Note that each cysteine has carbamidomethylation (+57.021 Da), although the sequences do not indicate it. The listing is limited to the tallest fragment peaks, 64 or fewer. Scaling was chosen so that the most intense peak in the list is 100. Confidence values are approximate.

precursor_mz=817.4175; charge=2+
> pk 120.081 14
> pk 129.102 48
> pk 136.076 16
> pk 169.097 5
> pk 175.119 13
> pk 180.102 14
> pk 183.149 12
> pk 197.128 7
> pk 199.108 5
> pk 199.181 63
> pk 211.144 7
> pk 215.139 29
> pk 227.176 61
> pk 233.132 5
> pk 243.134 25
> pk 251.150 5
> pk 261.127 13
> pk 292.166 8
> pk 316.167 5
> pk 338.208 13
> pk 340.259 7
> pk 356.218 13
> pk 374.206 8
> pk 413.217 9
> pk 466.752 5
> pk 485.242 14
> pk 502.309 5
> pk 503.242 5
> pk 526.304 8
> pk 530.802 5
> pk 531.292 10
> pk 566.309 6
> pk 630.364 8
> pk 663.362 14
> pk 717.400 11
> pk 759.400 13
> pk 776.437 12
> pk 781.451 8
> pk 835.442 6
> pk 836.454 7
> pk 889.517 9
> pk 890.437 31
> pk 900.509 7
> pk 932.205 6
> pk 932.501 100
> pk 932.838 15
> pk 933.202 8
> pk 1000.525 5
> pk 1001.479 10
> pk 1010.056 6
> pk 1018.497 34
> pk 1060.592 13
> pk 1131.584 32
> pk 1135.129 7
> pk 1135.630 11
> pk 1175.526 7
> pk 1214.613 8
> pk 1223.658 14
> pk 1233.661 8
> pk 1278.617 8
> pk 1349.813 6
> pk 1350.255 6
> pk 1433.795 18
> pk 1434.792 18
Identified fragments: {"175.119": "y1", "531.292": "y4", "759.400": "y6", "890.437": "y7", "1018.497": "y8", "1131.584": "y9", "1278.617": "y10", "243.134": "b2", "356.218": "b3", "1001.479": "y8-NH3", "1214.613": "y10-CH4SO", "338.208": "b3-H2O", "485.242": "b4-H2O", "215.139": "a2"}
ID: EILM(+15.99)LQMEVENLR (prob. 0.99)
Modifications: oxidation on M4; Molecular formula: C69H120N18O23S2; Calculated mass: 1632.8215 Da; Intensity explained: 27%; Cleavages seen: 8 of 12; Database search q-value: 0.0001; Source protein: B30.2/SPRY domain-containing protein (si:ch211-14a17.10, A0A8P4GA14); Species: Dicentrarchus labrax; Precursor neutral mass: 1632.820 Da

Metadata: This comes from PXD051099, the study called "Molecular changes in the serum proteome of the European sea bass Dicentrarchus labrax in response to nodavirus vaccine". The sample under study is from Dicentrarchus labrax. Digestion enzyme: trypsin. Instrument for these spectra: Orbitrap Exploris 480.